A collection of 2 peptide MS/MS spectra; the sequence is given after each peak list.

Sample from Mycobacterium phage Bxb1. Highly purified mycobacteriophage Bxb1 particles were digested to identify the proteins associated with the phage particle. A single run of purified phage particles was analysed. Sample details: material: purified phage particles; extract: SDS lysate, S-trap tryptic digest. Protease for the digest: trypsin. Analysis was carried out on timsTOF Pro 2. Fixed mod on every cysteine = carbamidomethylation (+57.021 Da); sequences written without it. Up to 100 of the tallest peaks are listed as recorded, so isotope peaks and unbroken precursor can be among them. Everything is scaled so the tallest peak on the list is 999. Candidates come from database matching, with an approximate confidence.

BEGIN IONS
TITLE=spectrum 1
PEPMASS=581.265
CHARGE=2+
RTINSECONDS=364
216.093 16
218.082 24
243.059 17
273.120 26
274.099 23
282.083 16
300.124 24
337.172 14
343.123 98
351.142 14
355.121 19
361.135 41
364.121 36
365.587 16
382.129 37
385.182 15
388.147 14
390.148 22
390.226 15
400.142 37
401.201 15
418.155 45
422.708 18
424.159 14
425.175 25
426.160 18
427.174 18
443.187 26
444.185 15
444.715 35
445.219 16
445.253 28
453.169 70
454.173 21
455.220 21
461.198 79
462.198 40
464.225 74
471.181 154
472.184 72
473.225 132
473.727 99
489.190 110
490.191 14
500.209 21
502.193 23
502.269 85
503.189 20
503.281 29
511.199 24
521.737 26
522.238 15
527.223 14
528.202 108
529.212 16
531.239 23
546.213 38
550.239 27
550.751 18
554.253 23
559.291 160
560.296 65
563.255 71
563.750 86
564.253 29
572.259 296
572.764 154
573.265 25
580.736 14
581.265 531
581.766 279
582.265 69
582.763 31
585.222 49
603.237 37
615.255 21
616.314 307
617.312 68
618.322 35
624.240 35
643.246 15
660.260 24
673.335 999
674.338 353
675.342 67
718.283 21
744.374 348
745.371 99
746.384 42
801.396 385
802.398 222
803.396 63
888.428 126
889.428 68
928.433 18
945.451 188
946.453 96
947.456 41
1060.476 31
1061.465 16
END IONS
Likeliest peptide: TDGSGAGGGGGGGVR (99%)
PTMs: none
Molecular formula: C43H72N18O20
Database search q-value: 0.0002
Order not shown by the fragments: G11-R15
Explained peaks: 273.120 [GSGA internal] | 274.099 [b3] | 337.172 [y9 2+] | 343.123 [b4-H2O] | 361.135 [b4] | 400.142 [b5-H2O] | 401.201 [y11 2+] | 418.155 [b5] | 444.715 [y12 2+] | 445.219 [y12 2+ M+1] | 445.253 [y5] | 461.198 [a6] | 462.198 [a6 M+1] | 464.225 [y13-H2O 2+] | 471.181 [b6-H2O] | 472.184 [b6-H2O M+1] | 473.225 [y13 2+] | 473.727 [y13 2+ M+1] | 489.190 [b6] | 490.191 [b6 M+1] | 502.269 [y6] | 521.737 [y14-H2O 2+] | 522.238 [y14-H2O 2+ M+1] | 528.202 [b7-H2O] | 546.213 [b7] | 559.291 [y7] | 560.296 [y7 M+1] | 572.259 [parent-H2O 2+] | 572.764 [parent-H2O 2+ M+1] | 573.265 [parent-H2O 2+ M+2] | 581.265 [parent 2+] | 581.766 [parent 2+ M+1] | 582.265 [parent 2+ M+2] | 582.763 [parent 2+ M+3] | 585.222 [b8-H2O] | 603.237 [b8] | 616.314 [y8] | 617.312 [y8 M+1] | 618.322 [y8 M+2] | 660.260 [b9] | 673.335 [y9] | 674.338 [y9 M+1] | 675.342 [y9 M+2] | 744.374 [y10] | 745.371 [y10 M+1] | 801.396 [y11] | 802.398 [y11 M+1] | 803.396 [y11 M+2] | 888.428 [y12] | 889.428 [y12 M+1] | 928.433 [y13-NH3] | 945.451 [y13] | 946.453 [y13 M+1] | 947.456 [y13 M+2] | 1060.476 [y14]

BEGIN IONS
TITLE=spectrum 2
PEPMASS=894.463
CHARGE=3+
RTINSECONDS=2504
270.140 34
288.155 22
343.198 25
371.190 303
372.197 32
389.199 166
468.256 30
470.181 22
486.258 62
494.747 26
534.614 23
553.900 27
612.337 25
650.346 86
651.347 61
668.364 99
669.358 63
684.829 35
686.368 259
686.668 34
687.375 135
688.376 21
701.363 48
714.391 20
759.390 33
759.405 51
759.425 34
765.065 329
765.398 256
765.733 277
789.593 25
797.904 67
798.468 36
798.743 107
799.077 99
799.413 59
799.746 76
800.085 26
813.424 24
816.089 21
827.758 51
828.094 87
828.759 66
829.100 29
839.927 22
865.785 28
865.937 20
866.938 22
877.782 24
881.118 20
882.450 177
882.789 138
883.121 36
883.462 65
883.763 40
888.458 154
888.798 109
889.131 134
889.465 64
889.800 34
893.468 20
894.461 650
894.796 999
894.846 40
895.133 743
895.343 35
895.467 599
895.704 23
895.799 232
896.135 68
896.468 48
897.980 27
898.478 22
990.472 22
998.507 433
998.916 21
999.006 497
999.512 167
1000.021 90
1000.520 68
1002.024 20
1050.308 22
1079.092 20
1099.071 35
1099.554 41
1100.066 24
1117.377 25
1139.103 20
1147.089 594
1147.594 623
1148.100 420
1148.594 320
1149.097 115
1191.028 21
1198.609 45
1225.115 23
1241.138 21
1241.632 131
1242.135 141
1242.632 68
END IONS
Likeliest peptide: SLSTPSLPPATLDKADVTWTDNVPR (99%)
PTMs: none
Molecular formula: C118H189N31O40
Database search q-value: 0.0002
Order not shown by the fragments: S1-L2, S6-L7, P8-A10, T11-D16, T20-D21, N22-R25
Explained peaks: 270.140 [b3-H2O] | 288.155 [b3] | 371.190 [b4-H2O] | 389.199 [b4] | 468.256 [y4-NH3] | 486.258 [b5] | 494.747 [y8 2+] | 668.364 [b7-H2O] | 686.368 [b7] | 687.375 [b7 M+1] | 688.376 [b7 M+2] | 701.363 [y6] | 797.904 [b16 2+] | 798.743 [y22 3+] | 799.077 [y22 3+ M+1] | 799.413 [y22 3+ M+2] | 799.746 [y22 3+ M+3] | 827.758 [y23 3+] | 828.094 [y23 3+ M+1] | 865.937 [y15 2+] | 888.458 [parent-H2O 3+] | 888.798 [parent-H2O 3+ M+1] | 889.131 [parent-H2O 3+ M+2] | 889.465 [parent-H2O 3+ M+3] | 894.461 [parent 3+] | 894.796 [parent 3+ M+1] | 895.133 [parent 3+ M+2] | 895.467 [parent 3+ M+3] | 897.980 [b18 2+] | 898.478 [b18 2+ M+1] | 998.507 [y18 2+] | 999.006 [y18 2+ M+1] | 999.512 [y18 2+ M+2] | 1000.021 [y18 2+ M+3] | 1099.071 [b21 2+] | 1147.089 [y21 2+] | 1147.594 [y21 2+ M+1] | 1148.100 [y21 2+ M+2] | 1148.594 [y21 2+ M+3] | 1241.138 [y23 2+]